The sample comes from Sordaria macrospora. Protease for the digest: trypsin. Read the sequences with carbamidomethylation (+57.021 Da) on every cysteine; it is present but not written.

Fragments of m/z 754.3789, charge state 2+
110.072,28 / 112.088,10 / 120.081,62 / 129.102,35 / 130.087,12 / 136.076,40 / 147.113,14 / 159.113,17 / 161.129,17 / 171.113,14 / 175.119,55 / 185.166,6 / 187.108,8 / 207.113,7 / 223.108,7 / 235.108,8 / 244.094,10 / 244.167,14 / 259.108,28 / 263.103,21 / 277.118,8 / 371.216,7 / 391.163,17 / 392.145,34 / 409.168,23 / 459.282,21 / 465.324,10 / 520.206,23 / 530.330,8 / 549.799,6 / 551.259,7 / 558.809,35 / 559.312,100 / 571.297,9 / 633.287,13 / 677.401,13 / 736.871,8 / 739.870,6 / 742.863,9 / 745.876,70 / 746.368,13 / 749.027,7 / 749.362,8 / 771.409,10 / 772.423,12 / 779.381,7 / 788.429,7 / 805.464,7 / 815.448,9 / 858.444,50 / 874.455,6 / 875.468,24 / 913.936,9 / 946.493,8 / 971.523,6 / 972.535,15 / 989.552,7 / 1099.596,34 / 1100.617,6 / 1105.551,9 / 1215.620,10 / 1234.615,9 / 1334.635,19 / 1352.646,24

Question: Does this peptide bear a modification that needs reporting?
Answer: Yes, the peptide is modified: acetylation on the N-terminus.

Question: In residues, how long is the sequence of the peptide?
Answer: It contains 13 residues.

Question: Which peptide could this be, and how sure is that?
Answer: [Acetyl]-SFDQLSSLEAGRR, firm

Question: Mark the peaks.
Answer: imm(R-NH3) (112.088), imm(F) (120.081), y1 (175.119), internal FD-CO (235.108), internal DQ (244.094), b2-H2O (259.108), internal FD (263.103), b2 (277.118), y3-NH3 (371.216), internal FDQ (391.163), b3 (392.145), y4 (459.282), b4 (520.206), y10-H2O²⁺ (549.799), y10²⁺ (558.809), y5-NH3 (571.297), b5 (633.287), y7-NH3 (771.409), y7 (788.429), y8-NH3 (858.444), y8 (875.468), y9-NH3 (971.523)

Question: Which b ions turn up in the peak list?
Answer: b2, b3, b4 and b5.